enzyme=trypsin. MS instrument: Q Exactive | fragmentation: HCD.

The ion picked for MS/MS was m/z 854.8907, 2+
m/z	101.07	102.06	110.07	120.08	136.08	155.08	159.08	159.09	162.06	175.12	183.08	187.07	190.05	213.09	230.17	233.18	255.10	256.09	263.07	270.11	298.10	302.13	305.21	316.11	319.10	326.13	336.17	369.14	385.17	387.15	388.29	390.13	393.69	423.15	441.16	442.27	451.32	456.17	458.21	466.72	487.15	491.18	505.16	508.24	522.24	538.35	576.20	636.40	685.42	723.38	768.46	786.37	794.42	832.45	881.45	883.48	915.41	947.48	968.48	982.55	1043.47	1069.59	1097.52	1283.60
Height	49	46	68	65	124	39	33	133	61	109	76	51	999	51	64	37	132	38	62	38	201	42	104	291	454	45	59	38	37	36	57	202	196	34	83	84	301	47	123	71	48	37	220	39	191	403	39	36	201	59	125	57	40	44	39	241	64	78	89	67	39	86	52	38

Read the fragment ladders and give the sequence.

The 2+ precursor ion, m/z 854.8907, has neutral mass 1707.767 Da.

From a start of water plus a proton (19.018), the y ions read from the C-terminal end:
y1 451.32: +432.30 = K(+304.21)
y2 538.35: +87.03 = S
y3 685.42: +147.07 = F
y4 832.45: +147.03 = M(+15.99)
y5 947.48: +115.03 = D
From: last y ion; to: whole peptide (MH+); difference: 761.29 = a gap (residues unknown)

b series read N-terminus first; origin at a proton (1.007):
b1 190.05: +189.04 = M(+15.99) with the terminal +42.01
b2 319.10: +129.05 = E
b3 390.13: +71.03 = A
b4 505.16: +115.03 = D
b5 576.20: +71.04 = A

Joining the ladders at b 576.20 and y 947.48: 186.10 = tentatively S + V, order unknown

These steps get as far as (ac)-M(ox)EADA[gap 186.10]DM(ox)FSK(tmtpro), leaving the gaps open.

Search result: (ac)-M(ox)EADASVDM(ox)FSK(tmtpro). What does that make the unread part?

SV accounts for the 186.10 gap (calc. 186.100).
Total: 1707.766 Da calculated, 1707.767 Da from the precursor.

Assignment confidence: 0.99
What each peak is:
102.06	imm E
120.08	imm F
159.08	int(AS)
162.06	a1
187.07	int(AD)
190.05	b1
255.10	b2-CH4SO
263.07	int(DM(ox))
298.10	int(EAD-H2O)
302.13	int(SVD)
305.21	whole tag
316.11	int(EAD)
319.10	b2
326.13	b3-CH4SO
387.15	int(EADA)
390.13	b3
441.16	b4-CH4SO
451.32	y1
487.15	b4-H2O
505.16	b4
538.35	y2
576.20	b5
685.42	y3
768.46	y4-CH4SO
832.45	y4
883.48	y5-CH4SO
947.48	y5
982.55	y6-CH4SO
1069.59	y7-CH4SO